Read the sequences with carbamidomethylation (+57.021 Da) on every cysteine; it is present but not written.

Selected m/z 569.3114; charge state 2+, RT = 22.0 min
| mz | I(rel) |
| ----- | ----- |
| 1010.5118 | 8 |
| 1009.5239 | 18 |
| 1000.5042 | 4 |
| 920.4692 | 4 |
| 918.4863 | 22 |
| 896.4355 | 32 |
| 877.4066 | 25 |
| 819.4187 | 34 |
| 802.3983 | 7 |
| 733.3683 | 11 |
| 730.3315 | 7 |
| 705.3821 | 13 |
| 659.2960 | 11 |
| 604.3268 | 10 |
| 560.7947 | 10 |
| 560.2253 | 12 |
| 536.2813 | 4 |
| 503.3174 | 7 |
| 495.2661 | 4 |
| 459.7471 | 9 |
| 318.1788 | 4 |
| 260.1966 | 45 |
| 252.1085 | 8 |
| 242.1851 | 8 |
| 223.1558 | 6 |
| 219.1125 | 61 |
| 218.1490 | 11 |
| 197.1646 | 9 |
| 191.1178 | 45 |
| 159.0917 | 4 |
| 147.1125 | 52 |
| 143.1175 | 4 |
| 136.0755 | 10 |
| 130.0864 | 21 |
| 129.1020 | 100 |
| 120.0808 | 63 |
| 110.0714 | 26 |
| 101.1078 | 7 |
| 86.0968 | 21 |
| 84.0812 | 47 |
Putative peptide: KLYESGELAK
Confidence in the match: confident, 99%
Close rivals: nothing close
Modifications: none; Formula: C51H84N12O17; Monoisotopic mass: 1136.6077 Da; Error: +0.4 ppm; Bond coverage: 6 of 9; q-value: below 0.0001; Measured neutral mass: 1136.608 Da; Residues whose order the peaks leave open: S5-L8
Peaks accounted for:
  129.1020 y1-H2O
  147.1125 y1
  84.0812 imm K-NH3
  896.4355 y8
  130.0864 y1-NH3
  86.0968 imm L/I
  1009.5239 y9
  733.3683 y7
  218.1490 y2
  604.3268 y6
  136.0755 imm Y
  560.7947 precursor-NH3^2
  242.1851 b2
  101.1078 a1
  920.4692 b8

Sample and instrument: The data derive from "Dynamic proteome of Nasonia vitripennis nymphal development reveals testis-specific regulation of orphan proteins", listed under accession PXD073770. The material is from Nasonia vitripennis. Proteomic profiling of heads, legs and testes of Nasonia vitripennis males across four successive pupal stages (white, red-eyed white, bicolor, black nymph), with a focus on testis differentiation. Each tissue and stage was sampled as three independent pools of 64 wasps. The proteins underwent trypsin digestion. Measured on Q Exactive HF.